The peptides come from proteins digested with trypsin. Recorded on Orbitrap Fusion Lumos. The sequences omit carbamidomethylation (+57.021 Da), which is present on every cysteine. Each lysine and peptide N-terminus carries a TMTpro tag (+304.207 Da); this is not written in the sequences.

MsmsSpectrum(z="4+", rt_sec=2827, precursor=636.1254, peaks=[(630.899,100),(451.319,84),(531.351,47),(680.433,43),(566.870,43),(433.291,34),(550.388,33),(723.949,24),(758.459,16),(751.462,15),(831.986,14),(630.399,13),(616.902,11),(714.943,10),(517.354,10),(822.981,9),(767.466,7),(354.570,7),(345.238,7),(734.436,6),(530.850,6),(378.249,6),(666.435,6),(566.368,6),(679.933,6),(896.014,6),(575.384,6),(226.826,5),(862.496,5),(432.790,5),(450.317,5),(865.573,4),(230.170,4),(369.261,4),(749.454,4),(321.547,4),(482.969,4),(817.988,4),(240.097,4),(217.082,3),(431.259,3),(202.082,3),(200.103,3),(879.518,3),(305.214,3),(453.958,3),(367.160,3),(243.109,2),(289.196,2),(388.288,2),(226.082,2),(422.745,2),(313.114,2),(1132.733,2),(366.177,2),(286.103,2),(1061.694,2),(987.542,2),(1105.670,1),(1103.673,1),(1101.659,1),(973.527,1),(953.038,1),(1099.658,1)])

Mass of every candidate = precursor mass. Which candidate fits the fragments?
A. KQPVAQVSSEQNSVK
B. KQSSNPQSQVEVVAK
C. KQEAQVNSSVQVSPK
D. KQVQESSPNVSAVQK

Answer: A
b and y ions matched to peaks: 18 for A, 4 for B, 4 for C and 4 for D.

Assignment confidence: 99%
Peak assignments:
200.103 → int AQ
202.082 → int NS
217.082 → int SE
243.109 → int QN
305.214 → cleaved tag
369.261 → b1²⁺
431.259 → y5-H2O²⁺
433.291 → b2²⁺
451.319 → y1
531.351 → b4²⁺
550.388 → y2
566.870 → b5²⁺
630.899 → b6²⁺
680.433 → b7²⁺
714.943 → b8-H2O²⁺
723.949 → b8²⁺
734.436 → y4-NH3
751.462 → y4
758.459 → b9-H2O²⁺
767.466 → b9²⁺
822.981 → b10-H2O²⁺
831.986 → b10²⁺
862.496 → y5-NH3
865.573 → b2
879.518 → y5
896.014 → b11²⁺
953.038 → b12²⁺
987.542 → b13-H2O²⁺
1061.694 → b4
1132.733 → b5